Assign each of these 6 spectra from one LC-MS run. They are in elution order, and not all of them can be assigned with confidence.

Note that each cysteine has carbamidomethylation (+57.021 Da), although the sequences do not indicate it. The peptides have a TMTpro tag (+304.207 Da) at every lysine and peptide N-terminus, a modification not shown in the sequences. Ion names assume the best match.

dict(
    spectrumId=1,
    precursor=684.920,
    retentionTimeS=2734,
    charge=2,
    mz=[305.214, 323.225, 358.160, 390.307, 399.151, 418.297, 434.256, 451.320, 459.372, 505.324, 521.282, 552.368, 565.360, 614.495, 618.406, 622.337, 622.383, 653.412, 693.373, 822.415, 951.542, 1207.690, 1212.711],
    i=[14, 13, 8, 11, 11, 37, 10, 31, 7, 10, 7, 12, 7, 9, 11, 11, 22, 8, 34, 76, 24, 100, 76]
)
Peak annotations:
y1 +K: 451.320
y2 +N: 565.360
y3 +G: 622.383
y6 +SIE: 951.542
b1 +I: 418.297
b2 +S: 505.324
b3 +I: 618.406
a1: 390.307
whole tag: 305.214
Peptide call: ISIEGNK
Confidence: 90%
Share of listed intensity explained: 30%
Cleavages seen: 6 of 6
Precursor neutral mass: 1367.825 Da
Order taken from the database: none

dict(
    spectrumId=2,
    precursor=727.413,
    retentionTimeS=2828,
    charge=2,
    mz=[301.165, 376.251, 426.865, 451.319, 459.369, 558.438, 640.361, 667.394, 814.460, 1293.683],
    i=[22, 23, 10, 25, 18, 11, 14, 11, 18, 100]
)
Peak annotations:
y1 +K: 451.319
y3 +SE: 667.394
y4 +F: 814.460
b1 +A: 376.251
b3 +TY: 640.361
Peptide call: ATYFSEK
Confidence: 80%
Also possible: none of these (20%)
Precursor neutral mass: 1452.811 Da

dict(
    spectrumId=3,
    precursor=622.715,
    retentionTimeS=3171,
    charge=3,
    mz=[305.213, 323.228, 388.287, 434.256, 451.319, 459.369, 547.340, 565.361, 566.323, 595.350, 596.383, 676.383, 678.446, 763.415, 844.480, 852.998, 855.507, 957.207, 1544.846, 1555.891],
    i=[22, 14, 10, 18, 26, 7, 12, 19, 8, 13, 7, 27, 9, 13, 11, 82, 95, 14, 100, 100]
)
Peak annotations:
y1 +K: 451.319
y2 +N: 565.361
y3 +L: 678.446
b1 +E: 434.256
b2 +L: 547.340
b3 +E: 676.383
b4 +S: 763.415
b5-18: 844.480
whole tag: 305.213
Peptide call: ELESVGIRLNK
Confidence: 98%
Share of listed intensity explained: 26%
Cleavages seen: 7 of 10
Precursor neutral mass: 1865.123 Da
Order taken from the database: V5-R8

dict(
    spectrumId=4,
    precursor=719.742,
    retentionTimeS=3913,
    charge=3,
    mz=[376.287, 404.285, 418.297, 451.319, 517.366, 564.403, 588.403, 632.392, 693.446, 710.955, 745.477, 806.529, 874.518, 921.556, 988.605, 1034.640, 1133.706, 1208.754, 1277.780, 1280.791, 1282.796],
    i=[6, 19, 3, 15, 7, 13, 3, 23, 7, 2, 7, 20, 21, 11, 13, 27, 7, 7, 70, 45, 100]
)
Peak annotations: no ion series assigned
Peptide call: no peptide assigned
Precursor neutral mass: 2156.204 Da
Several fragments fit a peptide of similar m/z: VLDLELK, charge 2, m/z 719.46; its peaks: y1 451.319, b2 517.366, y2 564.403, b3 632.392, y3 693.446, b4 745.477, y4 806.529, b5 874.518, y5 921.556, y6 1034.640

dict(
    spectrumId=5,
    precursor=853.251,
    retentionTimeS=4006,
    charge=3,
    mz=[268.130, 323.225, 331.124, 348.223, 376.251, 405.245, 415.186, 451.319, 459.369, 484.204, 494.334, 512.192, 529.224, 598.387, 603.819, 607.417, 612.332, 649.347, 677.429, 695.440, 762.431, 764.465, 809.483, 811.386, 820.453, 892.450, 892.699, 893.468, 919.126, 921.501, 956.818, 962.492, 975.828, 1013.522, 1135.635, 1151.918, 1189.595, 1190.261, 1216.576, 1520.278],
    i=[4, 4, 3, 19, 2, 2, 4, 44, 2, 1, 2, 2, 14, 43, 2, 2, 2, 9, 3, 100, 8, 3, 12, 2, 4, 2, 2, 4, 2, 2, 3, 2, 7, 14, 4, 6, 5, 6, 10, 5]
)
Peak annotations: no ion series assigned
Peptide call: unassigned
Precursor neutral mass: 2556.731 Da

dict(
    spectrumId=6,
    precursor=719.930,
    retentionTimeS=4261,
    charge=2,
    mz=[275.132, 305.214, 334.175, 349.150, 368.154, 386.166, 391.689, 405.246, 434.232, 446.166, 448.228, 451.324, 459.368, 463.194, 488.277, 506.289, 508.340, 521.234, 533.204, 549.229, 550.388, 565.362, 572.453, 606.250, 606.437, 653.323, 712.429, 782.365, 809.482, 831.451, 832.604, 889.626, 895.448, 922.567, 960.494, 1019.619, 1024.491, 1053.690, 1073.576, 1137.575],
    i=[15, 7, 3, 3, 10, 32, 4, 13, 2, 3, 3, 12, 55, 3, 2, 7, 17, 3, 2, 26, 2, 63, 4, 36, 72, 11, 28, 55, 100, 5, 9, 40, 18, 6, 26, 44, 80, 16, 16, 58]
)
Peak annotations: no ion series assigned
Peptide call: unidentified
Precursor neutral mass: 1437.845 Da

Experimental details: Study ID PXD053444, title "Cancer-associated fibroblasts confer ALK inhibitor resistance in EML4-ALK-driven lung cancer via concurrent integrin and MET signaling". The sample derives from Homo sapiens. The study asks how cancer-associated fibroblasts make EML4-ALK-driven non-small cell lung cancer cells resistant to ALK kinase inhibitors. Cell-type-specific labelling with amino acid precursors (CTAP) was combined with TMTpro 16-plex expression proteomics to compare cancer cells in monoculture and in coculture with fibroblasts, treated with vehicle (DMSO) or an ALK inhibitor, with 4 replicates each. All runs here are high-pH fractions of one multiplexed pool. Experimental condition: run type: fraction series; extract: whole proteome (no phospho-enrichment); tmt channels: vehicle (DMSO) or ALK inhibitor (AL1), monoculture or coculture with fibroblasts, 4 replicates each; fraction: 18. Protease for the digest: trypsin. Instrument used: Q Exactive.